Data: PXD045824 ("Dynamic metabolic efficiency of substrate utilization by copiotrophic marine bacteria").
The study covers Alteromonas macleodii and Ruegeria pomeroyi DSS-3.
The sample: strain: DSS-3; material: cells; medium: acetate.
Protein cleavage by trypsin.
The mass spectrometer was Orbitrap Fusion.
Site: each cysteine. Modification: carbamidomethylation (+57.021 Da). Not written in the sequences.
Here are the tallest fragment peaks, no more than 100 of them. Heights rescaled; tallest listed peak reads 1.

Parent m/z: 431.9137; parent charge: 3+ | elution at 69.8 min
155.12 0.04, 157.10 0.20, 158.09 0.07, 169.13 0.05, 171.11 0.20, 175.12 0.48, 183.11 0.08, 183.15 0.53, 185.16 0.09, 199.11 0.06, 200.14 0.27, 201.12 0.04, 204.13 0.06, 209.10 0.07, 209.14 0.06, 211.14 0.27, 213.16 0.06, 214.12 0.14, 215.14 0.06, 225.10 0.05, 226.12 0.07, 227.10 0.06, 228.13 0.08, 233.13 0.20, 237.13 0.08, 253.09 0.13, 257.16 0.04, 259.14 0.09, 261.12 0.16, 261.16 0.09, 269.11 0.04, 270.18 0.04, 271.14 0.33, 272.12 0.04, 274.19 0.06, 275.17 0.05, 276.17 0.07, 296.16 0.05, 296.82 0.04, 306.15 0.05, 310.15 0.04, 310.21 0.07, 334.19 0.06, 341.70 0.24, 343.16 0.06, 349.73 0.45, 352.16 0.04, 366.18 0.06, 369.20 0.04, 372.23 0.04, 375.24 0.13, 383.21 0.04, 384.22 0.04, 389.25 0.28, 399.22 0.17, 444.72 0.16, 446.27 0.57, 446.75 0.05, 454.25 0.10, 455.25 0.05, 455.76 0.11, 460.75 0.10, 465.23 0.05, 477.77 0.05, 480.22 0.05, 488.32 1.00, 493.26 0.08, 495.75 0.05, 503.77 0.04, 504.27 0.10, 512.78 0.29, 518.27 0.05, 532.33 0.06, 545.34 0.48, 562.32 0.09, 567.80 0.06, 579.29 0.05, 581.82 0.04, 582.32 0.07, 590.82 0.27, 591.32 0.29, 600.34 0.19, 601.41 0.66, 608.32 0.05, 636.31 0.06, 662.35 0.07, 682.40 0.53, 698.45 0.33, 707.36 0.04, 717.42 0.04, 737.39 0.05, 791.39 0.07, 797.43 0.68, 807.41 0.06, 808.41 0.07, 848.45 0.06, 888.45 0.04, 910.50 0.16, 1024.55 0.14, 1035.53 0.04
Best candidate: LGVNIDHVATVR, firm
Matched intensity: 42%
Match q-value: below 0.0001
Protein: Pyridoxine 5'-phosphate synthase (pdxJ, Q3V7J3)
Protein's organism: Ruegeria pomeroyi
Matched peaks:
175.12  y1
274.19  y2
375.24  y3
446.27  y4
545.34  y5
682.40  y6
341.70  y6(2+)
797.43  y7
399.22  y7(2+)
910.50  y8
455.76  y8(2+)
1024.55  y9
512.78  y9(2+)
562.32  y10(2+)
590.82  y11(2+)
171.11  b2
270.18  b3
384.22  b4
158.09  y1-NH3
257.16  y2-NH3
446.75  y8-H2O(2+)
503.77  y9-H2O(2+)
504.27  y9-NH3(2+)
581.82  y11-H2O(2+)
582.32  y11-NH3(2+)
271.14  int GVN
343.16  int NID
352.16  int DHV
366.18  int IDH
480.22  int NIDH
591.32  y11(2+) M+1